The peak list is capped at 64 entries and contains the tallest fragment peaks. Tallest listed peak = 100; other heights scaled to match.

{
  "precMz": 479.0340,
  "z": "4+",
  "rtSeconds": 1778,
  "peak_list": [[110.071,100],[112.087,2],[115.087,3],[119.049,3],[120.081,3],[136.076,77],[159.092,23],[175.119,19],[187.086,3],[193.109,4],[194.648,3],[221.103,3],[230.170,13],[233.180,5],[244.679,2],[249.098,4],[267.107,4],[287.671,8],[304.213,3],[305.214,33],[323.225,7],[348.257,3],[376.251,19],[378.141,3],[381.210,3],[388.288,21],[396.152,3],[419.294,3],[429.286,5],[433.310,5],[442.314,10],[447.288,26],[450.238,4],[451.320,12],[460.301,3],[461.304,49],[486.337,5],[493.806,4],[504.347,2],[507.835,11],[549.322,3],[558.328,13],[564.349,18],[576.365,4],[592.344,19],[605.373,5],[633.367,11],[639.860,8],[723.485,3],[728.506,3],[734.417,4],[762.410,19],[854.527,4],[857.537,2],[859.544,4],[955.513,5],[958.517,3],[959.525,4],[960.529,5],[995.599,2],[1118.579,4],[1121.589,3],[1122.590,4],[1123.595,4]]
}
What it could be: {"[TMTpro]-AAWEHMK[TMTpro]K[TMTpro]": "99%"}
Modifications: a TMTpro tag on the N-terminus, a TMTpro tag on K7 and a TMTpro tag on K8; Molecular formula: C69[13C]21H144N16[15N]6O20S; Calculated mass: 1912.1175 Da; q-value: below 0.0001; Source protein: Peroxisomal multifunctional enzyme type 2 (HSD17B4, P51659); Order not shown by the fragments: none
Assignments:
ion	m/z
immonium H	110.071
immonium W	159.092
intact tag	305.214
a1	348.257
b1	376.251
a2	419.294
y1-H2O	433.310
y2^2+	442.314
b2	447.288
b5^2+	450.238
y1	451.320
y3^2+	507.835
y4^2+	576.365
a3	605.373
b3	633.367
a4	734.417
b4	762.410

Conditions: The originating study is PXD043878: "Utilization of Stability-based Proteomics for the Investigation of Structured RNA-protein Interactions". The material is from Homo sapiens. LNCaP nuclear lysates treated with RNA ligands; SPROX, TPP or triple helix pulldown; iFASP digestion, TMT 16-plex labelling, offline C18 cleanup; LC-MS/MS on Orbitrap Exploris 480. Recorded for this sample: strain: LNCaP; material: nuclear lysate. The digesting enzyme was trypsin. Instrument = Orbitrap Exploris 480; fragmentation = HCD.